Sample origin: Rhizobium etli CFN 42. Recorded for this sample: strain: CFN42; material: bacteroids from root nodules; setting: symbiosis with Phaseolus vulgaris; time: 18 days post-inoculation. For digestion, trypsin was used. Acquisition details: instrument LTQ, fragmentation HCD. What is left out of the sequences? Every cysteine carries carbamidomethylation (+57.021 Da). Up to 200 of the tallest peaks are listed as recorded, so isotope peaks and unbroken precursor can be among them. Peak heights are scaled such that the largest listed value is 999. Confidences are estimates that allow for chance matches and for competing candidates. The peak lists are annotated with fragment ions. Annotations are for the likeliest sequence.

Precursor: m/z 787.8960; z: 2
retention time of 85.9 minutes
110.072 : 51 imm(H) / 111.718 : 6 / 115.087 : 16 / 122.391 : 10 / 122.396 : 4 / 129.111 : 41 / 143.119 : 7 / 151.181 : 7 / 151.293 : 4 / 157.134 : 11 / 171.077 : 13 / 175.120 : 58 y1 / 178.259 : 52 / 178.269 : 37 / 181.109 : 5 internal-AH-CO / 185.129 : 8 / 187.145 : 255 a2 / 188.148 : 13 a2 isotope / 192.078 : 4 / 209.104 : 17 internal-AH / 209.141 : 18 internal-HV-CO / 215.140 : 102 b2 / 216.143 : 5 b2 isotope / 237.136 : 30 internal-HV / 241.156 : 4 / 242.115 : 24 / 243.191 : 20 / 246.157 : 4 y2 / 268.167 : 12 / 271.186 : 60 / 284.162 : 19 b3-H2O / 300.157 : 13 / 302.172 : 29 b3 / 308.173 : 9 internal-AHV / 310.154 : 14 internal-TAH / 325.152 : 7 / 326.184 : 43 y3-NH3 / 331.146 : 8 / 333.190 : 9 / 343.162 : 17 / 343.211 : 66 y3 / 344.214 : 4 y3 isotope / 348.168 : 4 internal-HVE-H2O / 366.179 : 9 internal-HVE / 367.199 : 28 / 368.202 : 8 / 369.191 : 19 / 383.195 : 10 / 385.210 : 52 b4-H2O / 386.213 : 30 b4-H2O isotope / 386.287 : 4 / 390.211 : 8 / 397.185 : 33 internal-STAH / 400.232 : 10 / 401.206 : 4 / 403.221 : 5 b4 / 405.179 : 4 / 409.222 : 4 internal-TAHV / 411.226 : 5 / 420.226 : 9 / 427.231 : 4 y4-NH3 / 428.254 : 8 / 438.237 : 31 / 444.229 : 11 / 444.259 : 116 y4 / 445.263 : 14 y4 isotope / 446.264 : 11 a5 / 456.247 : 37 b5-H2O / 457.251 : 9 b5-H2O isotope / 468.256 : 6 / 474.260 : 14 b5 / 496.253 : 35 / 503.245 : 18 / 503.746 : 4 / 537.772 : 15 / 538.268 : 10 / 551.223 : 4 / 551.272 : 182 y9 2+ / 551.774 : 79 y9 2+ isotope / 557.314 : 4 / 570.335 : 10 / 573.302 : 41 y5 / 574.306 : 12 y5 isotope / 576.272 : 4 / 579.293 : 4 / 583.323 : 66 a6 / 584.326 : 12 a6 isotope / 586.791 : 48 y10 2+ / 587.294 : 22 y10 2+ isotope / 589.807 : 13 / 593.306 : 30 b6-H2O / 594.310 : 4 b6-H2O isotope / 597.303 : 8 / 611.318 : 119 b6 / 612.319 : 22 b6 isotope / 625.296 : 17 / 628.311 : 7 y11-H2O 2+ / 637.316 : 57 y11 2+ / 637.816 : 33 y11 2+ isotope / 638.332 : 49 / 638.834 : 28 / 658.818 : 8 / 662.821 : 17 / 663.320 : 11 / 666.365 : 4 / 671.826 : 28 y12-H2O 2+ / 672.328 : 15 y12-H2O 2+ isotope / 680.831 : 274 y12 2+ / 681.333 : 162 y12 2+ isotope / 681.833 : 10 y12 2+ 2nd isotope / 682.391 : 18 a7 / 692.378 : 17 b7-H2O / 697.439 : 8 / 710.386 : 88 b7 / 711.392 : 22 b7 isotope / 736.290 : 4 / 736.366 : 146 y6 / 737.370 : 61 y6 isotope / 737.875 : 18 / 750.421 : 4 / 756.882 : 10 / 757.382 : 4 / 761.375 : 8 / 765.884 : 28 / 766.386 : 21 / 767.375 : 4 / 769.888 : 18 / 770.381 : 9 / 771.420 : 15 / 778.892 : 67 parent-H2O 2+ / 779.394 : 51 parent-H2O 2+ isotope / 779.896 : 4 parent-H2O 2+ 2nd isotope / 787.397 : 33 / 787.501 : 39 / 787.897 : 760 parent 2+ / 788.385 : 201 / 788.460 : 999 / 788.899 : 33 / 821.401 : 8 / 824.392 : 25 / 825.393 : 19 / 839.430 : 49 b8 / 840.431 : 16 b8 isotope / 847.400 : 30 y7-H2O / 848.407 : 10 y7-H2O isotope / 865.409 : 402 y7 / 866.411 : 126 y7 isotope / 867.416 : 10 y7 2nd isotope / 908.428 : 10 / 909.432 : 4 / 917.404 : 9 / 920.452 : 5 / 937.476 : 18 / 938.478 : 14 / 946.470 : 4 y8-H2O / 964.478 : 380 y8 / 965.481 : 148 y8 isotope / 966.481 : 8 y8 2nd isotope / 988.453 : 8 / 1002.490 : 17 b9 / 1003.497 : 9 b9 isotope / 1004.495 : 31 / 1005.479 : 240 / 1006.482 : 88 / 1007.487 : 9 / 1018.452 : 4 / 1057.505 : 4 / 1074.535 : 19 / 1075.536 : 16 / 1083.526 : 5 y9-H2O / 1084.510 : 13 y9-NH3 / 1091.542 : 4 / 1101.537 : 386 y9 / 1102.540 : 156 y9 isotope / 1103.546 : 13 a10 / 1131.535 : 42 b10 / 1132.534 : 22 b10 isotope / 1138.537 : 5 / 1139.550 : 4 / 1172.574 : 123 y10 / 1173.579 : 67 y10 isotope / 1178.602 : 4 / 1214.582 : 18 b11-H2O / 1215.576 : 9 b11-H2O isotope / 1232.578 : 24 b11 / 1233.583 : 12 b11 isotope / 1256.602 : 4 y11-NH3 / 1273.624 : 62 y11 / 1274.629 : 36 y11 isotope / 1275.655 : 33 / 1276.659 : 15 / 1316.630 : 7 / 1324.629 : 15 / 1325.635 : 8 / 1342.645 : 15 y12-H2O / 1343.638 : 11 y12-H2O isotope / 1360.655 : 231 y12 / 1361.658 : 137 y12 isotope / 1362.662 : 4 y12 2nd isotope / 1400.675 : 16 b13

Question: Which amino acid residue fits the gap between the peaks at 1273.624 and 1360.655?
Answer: The spacing of 87.031 matches serine (S), whose residue mass is 87.032.

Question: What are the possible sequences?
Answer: TISTAHVEYETPAR
Reliability: 0.99

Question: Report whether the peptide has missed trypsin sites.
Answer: Missed cleavages: none.

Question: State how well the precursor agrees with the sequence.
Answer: Computed m/z 787.8941, giving +2.4 ppm error.